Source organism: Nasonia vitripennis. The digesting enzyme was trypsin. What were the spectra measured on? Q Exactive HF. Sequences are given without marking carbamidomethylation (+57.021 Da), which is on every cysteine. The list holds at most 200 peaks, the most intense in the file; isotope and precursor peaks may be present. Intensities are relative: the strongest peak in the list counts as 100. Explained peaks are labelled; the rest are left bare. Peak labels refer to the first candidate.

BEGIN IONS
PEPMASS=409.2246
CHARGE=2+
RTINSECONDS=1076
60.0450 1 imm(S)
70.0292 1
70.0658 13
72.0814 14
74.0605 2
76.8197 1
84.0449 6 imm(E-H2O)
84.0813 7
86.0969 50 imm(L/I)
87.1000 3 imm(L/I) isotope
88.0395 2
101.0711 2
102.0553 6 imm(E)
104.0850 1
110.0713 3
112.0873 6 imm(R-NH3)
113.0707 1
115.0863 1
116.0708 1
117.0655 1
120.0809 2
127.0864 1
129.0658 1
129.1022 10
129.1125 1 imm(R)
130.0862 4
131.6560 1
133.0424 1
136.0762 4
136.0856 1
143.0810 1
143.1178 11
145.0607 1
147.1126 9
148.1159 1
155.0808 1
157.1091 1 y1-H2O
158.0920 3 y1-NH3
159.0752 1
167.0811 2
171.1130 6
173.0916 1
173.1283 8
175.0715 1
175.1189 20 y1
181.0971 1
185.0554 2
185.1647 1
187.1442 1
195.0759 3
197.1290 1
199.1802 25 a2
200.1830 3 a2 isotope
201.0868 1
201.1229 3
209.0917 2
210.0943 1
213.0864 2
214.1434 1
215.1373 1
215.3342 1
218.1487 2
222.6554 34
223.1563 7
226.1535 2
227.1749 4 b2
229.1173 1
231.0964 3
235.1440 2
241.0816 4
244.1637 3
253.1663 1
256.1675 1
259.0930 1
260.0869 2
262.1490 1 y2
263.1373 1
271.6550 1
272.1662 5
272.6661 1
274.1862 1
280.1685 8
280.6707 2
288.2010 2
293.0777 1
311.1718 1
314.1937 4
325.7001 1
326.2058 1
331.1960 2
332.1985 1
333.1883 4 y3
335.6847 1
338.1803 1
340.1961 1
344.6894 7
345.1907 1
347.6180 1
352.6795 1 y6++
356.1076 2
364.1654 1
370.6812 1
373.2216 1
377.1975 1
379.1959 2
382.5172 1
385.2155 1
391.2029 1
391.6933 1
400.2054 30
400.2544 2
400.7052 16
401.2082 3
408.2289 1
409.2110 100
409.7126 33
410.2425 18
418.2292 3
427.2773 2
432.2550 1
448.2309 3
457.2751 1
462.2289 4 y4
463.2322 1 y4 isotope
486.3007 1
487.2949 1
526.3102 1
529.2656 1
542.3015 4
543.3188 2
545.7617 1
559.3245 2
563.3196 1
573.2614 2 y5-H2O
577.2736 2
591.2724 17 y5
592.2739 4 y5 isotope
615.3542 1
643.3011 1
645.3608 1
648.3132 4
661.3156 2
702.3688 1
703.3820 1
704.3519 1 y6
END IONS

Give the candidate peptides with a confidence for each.
LIEEASR 0.98

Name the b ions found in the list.
b2.